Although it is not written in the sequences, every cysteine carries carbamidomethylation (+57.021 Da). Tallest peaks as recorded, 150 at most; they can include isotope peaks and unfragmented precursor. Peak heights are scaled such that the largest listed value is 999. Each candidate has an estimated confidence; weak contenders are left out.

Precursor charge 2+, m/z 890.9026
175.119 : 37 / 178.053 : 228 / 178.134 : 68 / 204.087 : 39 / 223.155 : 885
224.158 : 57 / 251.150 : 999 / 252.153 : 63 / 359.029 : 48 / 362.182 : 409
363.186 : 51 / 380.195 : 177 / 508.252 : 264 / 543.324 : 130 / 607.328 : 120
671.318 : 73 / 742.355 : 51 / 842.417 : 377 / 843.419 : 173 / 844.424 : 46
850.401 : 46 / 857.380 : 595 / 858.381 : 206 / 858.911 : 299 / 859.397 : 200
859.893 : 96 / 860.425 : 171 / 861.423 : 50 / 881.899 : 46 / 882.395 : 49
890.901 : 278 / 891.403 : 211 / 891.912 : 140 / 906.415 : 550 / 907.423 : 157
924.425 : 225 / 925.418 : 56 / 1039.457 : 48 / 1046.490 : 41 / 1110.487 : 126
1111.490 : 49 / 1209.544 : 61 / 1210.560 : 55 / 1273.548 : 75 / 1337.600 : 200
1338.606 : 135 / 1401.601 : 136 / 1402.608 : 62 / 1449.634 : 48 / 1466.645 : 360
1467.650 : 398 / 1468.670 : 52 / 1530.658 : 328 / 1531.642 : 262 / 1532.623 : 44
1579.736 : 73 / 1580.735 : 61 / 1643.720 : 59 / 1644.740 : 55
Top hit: HLEGAYADW[Oxidation]DVVM[Oxidation]SR
Confidence in the match: moderate
Neutral mass: 1779.791 Da
What each peak is: 175.119: y1 +R; 607.328: y5; 924.425: y7 +W[Oxidation]D; 1039.457: y8 +D; 1110.487: y9 +A; 1401.601: y12 +GAY; 1530.658: y13 +E; 1643.720: y14 +L; 251.150: b2 +HL; 380.195: b3 +E; 508.252: b5 +GA; 671.318: b6 +Y; 742.355: b7 +A; 857.380: b8 +D; 1273.548: b11 +W[Oxidation]DV; 543.324: y5-CH4SO; 860.425: y7-CH4SO; 906.415: y7-H2O; 1046.490: y9-CH4SO; 1579.736: y14-CH4SO; 362.182: b3-H2O; 223.155: a2; 881.899: p-H2O 2+; 890.901: p 2+; 224.158: a2 M+1; 252.153: b2 M+1; 363.186: b3-H2O M+1; 858.381: b8 M+1; 861.423: y7-CH4SO M+1; 882.395: p-H2O 2+ M+1; 891.403: p 2+ M+1; 891.912: p 2+ M+2; 907.423: y7-H2O M+1; 1111.490: y9 M+1; 1402.608: y12 M+1; 1580.735: y14-CH4SO M+1

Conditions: Sampled organism(s): Homo sapiens. The sample: material: cell-derived xenograft tumor; extract: HA-agarose immunoprecipitate, tryptic digest. Proteins were digested with trypsin. Note that the data were acquired on Q Exactive HF with HCD fragmentation.